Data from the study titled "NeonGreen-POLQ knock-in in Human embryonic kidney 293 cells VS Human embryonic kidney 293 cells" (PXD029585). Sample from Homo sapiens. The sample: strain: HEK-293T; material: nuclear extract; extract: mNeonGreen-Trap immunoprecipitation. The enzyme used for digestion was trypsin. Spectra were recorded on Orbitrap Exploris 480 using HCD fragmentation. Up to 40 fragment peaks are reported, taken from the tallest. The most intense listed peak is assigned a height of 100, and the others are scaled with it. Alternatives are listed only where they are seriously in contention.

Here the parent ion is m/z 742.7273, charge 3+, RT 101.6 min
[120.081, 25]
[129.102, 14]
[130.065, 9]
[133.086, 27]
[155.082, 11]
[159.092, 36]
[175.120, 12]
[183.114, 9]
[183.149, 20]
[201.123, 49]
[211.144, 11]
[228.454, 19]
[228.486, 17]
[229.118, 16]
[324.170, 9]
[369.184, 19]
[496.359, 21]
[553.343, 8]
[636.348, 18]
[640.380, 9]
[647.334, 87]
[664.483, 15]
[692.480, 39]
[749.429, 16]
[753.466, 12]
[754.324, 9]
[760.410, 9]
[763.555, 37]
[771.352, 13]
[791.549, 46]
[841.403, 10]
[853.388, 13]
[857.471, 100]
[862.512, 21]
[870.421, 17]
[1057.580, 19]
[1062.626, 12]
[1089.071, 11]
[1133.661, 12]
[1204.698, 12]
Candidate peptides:
- DLENEGLVWISLPLPSTSQK, probability 90%
Modified residues: none
Calculated mass: 2225.1580 Da
Precursor mass error: +0.9 ppm
Explained intensity: 48%
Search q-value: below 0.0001
Protein: Cell division cycle-associated protein 2 (CDCA2, Q69YH5)
Residues: 899-918
Neutral mass: 2225.160 Da
Assignments: 129.102 (y1-H2O), 159.092 (Imm-W), 183.149 (internal LP-CO), 201.123 (a2), 211.144 (internal LP), 229.118 (b2), 324.170 (y6 2+), 647.334 (y6), 754.324 (b7-NH3), 760.410 (y7), 771.352 (b7), 853.388 (b8-NH3), 857.471 (y8), 870.421 (b8), 1057.580 (y10)
Likely interfering peptide: RLLIPVVPGVDSLNSAMAASILLFEGKR/4 at m/z 742.43, with 175.120 (y1), 496.359 (b4), 636.348 (y5), 692.480 (b6), 749.429 (y6), 791.549 (b7), 862.512 (y7), 1062.626 (y9), 1133.661 (y10), 1204.698 (y11)